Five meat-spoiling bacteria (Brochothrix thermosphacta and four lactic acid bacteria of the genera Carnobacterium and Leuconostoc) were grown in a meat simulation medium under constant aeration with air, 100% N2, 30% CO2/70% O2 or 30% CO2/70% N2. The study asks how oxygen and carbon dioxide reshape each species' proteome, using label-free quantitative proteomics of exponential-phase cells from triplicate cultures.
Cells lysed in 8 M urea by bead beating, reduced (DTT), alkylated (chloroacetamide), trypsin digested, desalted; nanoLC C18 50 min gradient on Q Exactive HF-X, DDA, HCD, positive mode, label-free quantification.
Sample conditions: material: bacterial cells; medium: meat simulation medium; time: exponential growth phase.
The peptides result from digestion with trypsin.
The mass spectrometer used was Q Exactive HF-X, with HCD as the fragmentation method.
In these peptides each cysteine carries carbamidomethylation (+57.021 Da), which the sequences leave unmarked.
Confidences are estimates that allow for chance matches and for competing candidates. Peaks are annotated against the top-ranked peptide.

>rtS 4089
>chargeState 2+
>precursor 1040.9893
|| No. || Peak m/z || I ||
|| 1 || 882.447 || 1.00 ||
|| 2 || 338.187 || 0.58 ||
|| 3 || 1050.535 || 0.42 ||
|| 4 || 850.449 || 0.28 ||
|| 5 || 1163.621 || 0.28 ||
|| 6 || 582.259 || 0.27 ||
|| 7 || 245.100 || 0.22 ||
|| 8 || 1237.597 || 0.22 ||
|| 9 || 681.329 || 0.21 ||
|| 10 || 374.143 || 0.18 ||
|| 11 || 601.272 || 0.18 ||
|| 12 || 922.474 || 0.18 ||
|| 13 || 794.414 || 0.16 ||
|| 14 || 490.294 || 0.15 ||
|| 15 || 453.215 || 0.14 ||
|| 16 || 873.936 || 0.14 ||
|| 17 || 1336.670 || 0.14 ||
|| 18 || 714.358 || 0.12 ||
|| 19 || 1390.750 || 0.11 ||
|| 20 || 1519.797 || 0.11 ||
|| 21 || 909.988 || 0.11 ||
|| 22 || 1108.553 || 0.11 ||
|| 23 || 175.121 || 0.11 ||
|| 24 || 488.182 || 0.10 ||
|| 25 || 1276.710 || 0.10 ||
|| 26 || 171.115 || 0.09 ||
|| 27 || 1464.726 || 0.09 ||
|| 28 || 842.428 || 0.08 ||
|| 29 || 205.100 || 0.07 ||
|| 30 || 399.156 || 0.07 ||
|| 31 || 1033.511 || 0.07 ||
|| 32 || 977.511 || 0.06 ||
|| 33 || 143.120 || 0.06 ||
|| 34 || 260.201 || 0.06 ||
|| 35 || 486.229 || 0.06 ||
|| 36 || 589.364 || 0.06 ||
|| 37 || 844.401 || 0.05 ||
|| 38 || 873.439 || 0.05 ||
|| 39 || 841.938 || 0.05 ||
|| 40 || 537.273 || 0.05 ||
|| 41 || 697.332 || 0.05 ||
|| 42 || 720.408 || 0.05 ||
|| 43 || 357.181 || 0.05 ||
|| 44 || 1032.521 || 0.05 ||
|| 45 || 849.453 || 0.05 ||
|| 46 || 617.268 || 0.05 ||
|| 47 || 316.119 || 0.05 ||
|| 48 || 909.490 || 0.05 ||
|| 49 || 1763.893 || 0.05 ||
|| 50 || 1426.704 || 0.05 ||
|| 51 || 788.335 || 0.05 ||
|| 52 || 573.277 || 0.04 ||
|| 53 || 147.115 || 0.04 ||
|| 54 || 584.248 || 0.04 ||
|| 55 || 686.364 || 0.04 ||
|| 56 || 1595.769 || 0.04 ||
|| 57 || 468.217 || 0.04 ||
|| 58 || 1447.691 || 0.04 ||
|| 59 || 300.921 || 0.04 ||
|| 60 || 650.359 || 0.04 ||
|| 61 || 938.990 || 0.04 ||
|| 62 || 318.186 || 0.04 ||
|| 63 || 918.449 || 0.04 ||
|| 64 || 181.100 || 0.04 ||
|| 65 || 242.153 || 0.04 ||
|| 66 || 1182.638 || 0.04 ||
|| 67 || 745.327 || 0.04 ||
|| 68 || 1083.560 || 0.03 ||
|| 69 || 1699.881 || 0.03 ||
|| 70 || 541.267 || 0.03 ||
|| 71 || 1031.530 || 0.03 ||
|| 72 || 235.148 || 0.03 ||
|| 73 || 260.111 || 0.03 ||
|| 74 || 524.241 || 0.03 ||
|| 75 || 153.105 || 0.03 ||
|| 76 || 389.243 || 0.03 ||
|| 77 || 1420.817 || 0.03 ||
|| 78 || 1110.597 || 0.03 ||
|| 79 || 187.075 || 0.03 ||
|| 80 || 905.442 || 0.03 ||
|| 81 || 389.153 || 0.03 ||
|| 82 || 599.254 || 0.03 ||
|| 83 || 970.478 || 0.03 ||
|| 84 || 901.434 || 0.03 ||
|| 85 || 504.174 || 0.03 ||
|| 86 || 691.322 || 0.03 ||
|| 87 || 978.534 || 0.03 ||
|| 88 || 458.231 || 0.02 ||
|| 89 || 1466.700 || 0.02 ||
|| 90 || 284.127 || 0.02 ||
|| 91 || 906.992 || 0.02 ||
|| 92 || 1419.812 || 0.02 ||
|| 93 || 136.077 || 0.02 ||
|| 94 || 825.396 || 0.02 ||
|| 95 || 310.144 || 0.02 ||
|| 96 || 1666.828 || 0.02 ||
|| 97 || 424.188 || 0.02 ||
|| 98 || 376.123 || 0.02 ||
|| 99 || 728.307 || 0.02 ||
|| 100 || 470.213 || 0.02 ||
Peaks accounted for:
143.120: a2
147.115: y1
153.105: b2-18
171.115: b2
242.153: b3
260.201: y2
357.181: b4
389.243: y3
458.231: a5
468.217: b5-18
486.229: b5
490.294: y4
589.364: y5
599.254: b6-18
617.268: b6
720.408: y6
728.307: b7-17
745.327: b7
844.401: b8
849.453: y7
977.511: y8
1108.553: y9
1237.597: y10
1336.670: y11
1447.691: y12-17
1464.726: y12
1595.769: y13
Ranked matches:
- GLADEMQVEMQEMVTELK (confidence 0.90)
Calculated monoisotopic mass: 2079.9527 Da | Explained intensity: 20% | Backbone bonds with an ion: 16 of 17 | Protein match: Bifunctional protein FolD (folD, A0A2R8A1L9) | Order taken from the database: G1-L2
Probably co-isolated: FGIPM(+15.99)ENLIQQLVEDYR (2+), giving y1 175.121, b2 205.100, b3 318.186, y2 338.187, y3 453.215, y4 582.259, y5 681.329, b6 691.322, y6 794.414, b8 918.449, y7 922.474, b9 1031.530, y8 1050.535, y9 1163.621, y10 1276.710, y11 1390.750, y12 1519.797, y13 1666.828, y14 1763.893